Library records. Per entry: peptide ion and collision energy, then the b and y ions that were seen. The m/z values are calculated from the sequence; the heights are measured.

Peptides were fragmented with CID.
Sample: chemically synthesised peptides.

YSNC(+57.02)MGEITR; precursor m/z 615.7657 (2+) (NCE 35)
picco 175.119 int. 6 (y1)
picco 251.103 int. 21 (b2)
picco 276.167 int. 29 (y2)
picco 288.161 int. 5 (y5^2+)
picco 365.146 int. 2 (b3)
picco 389.251 int. 50 (y3)
picco 433.697 int. 10 (y7^2+)
picco 490.718 int. 37 (y8^2+)
picco 518.293 int. 20 (y4)
picco 525.176 int. 20 (b4)
picco 534.234 int. 15 (y9^2+)
picco 575.315 int. 100 (y5)
picco 656.217 int. 12 (b5)
picco 706.355 int. 46 (y6)
picco 713.238 int. 10 (b6)
picco 842.281 int. 16 (b7)
picco 866.386 int. 31 (y7)
picco 955.365 int. 21 (b8)
picco 980.429 int. 41 (y8)
picco 1056.412 int. 28 (b9)
picco 1067.461 int. 25 (y9)

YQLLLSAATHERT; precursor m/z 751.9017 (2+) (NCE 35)
picco 276.167 int. 6 (y2)
picco 292.129 int. 28 (b2)
picco 357.680 int. 1 (y6^2+)
picco 393.199 int. 1 (y7^2+)
picco 405.209 int. 37 (y3)
picco 405.213 int. 37 (b3)
picco 436.715 int. 1 (y8^2+)
picco 493.257 int. 3 (y9^2+)
picco 518.297 int. 14 (b4)
picco 542.268 int. 19 (y4)
picco 549.799 int. 4 (y10^2+)
picco 549.801 int. 4 (b10^2+)
picco 606.341 int. 23 (y11^2+)
picco 614.322 int. 3 (b11^2+)
picco 631.381 int. 8 (b5)
picco 643.316 int. 26 (y5)
picco 670.370 int. 6 (y12^2+)
picco 692.373 int. 39 (b12^2+)
picco 714.353 int. 34 (y6)
picco 718.413 int. 4 (b6)
picco 785.390 int. 34 (y7)
picco 789.451 int. 3 (b7)
picco 860.488 int. 3 (b8)
picco 872.422 int. 100 (y8)
picco 961.535 int. 2 (b9)
picco 985.506 int. 69 (y9)
picco 1098.590 int. 39 (y10)
picco 1098.594 int. 39 (b10)
picco 1211.674 int. 27 (y11)
picco 1227.637 int. 6 (b11)
picco 1339.733 int. 1 (y12)
picco 1383.738 int. 1 (b12)

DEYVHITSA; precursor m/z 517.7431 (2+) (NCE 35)
picco 177.087 int. 30 (y2)
picco 245.077 int. 49 (b2)
picco 278.135 int. 7 (y3)
picco 314.177 int. 1 (y6^2+)
picco 379.179 int. 1 (b6^2+)
picco 391.219 int. 5 (y4)
picco 395.708 int. 9 (y7^2+)
picco 408.140 int. 24 (b3)
picco 429.703 int. 12 (b7^2+)
picco 460.230 int. 3 (y8^2+)
picco 473.219 int. 58 (b8^2+)
picco 507.209 int. 11 (b4)
picco 528.278 int. 22 (y5)
picco 627.346 int. 34 (y6)
picco 644.267 int. 10 (b5)
picco 757.352 int. 18 (b6)
picco 790.409 int. 100 (y7)
picco 858.399 int. 80 (b7)
picco 919.452 int. 1 (y8)
picco 945.431 int. 11 (b8)

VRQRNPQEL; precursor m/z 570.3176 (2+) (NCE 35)
picco 256.177 int. 7 (b2)
picco 261.145 int. 1 (y2)
picco 270.672 int. 4 (b4^2+)
picco 327.693 int. 12 (b5^2+)
picco 376.220 int. 16 (b6^2+)
picco 384.235 int. 7 (b3)
picco 389.203 int. 2 (y3)
picco 440.249 int. 17 (b7^2+)
picco 486.256 int. 31 (y4)
picco 504.770 int. 100 (b8^2+)
picco 520.783 int. 7 (y8^2+)
picco 540.336 int. 17 (b4)
picco 600.299 int. 8 (y5)
picco 654.379 int. 24 (b5)
picco 751.432 int. 2 (b6)
picco 756.400 int. 7 (y6)
picco 879.491 int. 1 (b7)
picco 884.458 int. 22 (y7)

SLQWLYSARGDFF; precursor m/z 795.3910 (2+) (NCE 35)
picco 313.155 int. 9 (y2)
picco 329.182 int. 4 (b3)
picco 400.190 int. 2 (y7^2+)
picco 485.203 int. 5 (y4)
picco 515.261 int. 9 (b4)
picco 538.264 int. 2 (y9^2+)
picco 553.293 int. 3 (b9^2+)
picco 628.345 int. 19 (b5)
picco 631.304 int. 7 (y10^2+)
picco 639.317 int. 19 (b11^2+)
picco 641.304 int. 19 (y5)
picco 695.333 int. 24 (y11^2+)
picco 712.341 int. 100 (y6)
picco 712.852 int. 100 (b12^2+)
picco 799.373 int. 1 (y7)
picco 878.441 int. 5 (b7)
picco 949.478 int. 5 (b8)
picco 962.437 int. 49 (y8)
picco 1075.521 int. 15 (y9)
picco 1105.579 int. 23 (b9)
picco 1162.600 int. 2 (b10)
picco 1261.600 int. 9 (y10)
picco 1277.627 int. 23 (b11)
picco 1389.659 int. 1 (y11)
picco 1424.696 int. 3 (b12)

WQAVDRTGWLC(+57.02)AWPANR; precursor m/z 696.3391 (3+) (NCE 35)
picco 229.130 int. 1 (y4^2+)
picco 289.162 int. 1 (y2)
picco 315.145 int. 11 (b2)
picco 322.169 int. 1 (y5^2+)
picco 360.199 int. 1 (y3)
picco 386.182 int. 4 (b3)
picco 429.217 int. 1 (b7^2+)
picco 437.703 int. 4 (y7^2+)
picco 457.252 int. 42 (y4)
picco 485.251 int. 1 (b4)
picco 494.245 int. 2 (y8^2+)
picco 550.767 int. 4 (b9^2+)
picco 587.285 int. 2 (y9^2+)
picco 600.278 int. 1 (b5)
picco 607.309 int. 8 (b10^2+)
picco 615.795 int. 1 (y10^2+)
picco 643.331 int. 16 (y5)
picco 666.319 int. 2 (y11^2+)
picco 687.325 int. 10 (b11^2+)
picco 714.368 int. 15 (y6)
picco 722.843 int. 10 (b12^2+)
picco 744.370 int. 2 (y12^2+)
picco 756.379 int. 1 (b6)
picco 801.883 int. 18 (y13^2+)
picco 815.883 int. 22 (b13^2+)
picco 851.418 int. 16 (y14^2+)
picco 857.426 int. 1 (b7)
picco 864.409 int. 1 (b14^2+)
picco 874.399 int. 13 (y7)
picco 886.936 int. 100 (y15^2+)
picco 899.928 int. 1 (b15^2+)
picco 914.448 int. 2 (b8)
picco 950.965 int. 5 (y16^2+)
picco 956.949 int. 1 (b16^2+)
picco 987.483 int. 3 (y8)
picco 1100.527 int. 3 (b9)
picco 1173.562 int. 1 (y9)
picco 1213.611 int. 3 (b10)
picco 1230.584 int. 1 (y10)
picco 1331.631 int. 1 (y11)
picco 1373.642 int. 1 (b11)
picco 1444.679 int. 1 (b12)
picco 1630.758 int. 1 (b13)